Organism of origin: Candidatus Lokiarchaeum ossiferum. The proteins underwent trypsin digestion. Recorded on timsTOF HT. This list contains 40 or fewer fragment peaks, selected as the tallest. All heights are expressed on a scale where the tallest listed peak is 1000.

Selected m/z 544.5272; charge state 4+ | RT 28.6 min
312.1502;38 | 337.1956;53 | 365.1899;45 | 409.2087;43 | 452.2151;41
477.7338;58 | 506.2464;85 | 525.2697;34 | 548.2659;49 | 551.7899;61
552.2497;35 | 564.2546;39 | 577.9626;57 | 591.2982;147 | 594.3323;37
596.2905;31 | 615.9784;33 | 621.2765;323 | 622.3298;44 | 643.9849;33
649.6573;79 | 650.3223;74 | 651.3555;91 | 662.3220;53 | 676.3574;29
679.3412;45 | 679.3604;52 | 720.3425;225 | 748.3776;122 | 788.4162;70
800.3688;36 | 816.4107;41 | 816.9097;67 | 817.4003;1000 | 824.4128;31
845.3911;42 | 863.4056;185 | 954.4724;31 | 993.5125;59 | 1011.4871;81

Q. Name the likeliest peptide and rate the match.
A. EVTNVHGSGIGLGHPVGC(cam)TGAR
Confidence: 99%

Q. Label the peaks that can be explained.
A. 564.2546 y5 | 621.2765 y6 | 720.3425 y7 | 817.4003 y8 | 409.2087 y8(2+) | 954.4724 y9 | 477.7338 y9(2+) | 1011.4871 y10 | 506.2464 y10(2+) | 591.2982 y12(2+) | 676.3574 y14(2+) | 748.3776 y16(2+) | 816.9097 y17(2+) | 577.9626 y18(3+) | 615.9784 y19(3+) | 649.6573 y20(3+) | 643.9849 b20(3+) | 800.3688 y8-NH3 | 312.1502 b3-H2O | 525.2697 b5-H2O | 662.3220 b6-H2O | 863.4056 b9-H2O

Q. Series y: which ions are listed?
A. y5, y6, y7, y8, y9, y10, y12, y14, y16, y17, y18, y19 and y20.